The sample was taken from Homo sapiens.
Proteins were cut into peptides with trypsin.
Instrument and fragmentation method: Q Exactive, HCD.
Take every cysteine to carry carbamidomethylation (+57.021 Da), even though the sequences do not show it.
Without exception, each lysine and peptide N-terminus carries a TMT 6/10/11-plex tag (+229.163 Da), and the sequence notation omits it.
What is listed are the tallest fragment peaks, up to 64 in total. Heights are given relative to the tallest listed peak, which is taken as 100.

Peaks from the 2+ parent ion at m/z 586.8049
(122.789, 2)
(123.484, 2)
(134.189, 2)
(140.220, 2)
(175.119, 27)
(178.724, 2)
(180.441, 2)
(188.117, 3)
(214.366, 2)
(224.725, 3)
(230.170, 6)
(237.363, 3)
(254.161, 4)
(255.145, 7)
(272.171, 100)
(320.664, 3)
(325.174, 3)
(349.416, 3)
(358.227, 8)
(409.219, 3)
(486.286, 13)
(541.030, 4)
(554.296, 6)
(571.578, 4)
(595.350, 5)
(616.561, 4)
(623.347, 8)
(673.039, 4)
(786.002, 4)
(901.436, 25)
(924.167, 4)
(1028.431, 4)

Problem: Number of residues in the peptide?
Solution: 7 residues in total.

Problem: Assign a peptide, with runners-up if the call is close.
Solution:
* QQHYDPR - 85%
* QQWNDPR - 10%
The fragments do not clearly separate these candidates.

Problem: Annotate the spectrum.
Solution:
y2: 272.17
y1: 175.12
b5: 901.44
b2: 486.29
b1: 358.23
b3: 623.35
y2-NH3: 255.15
whole tag: 230.17
a3: 595.35
y2-H2O: 254.16

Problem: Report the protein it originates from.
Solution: Collagen alpha-1(X) chain (COL10A1, Q03692), residues 579 to 585.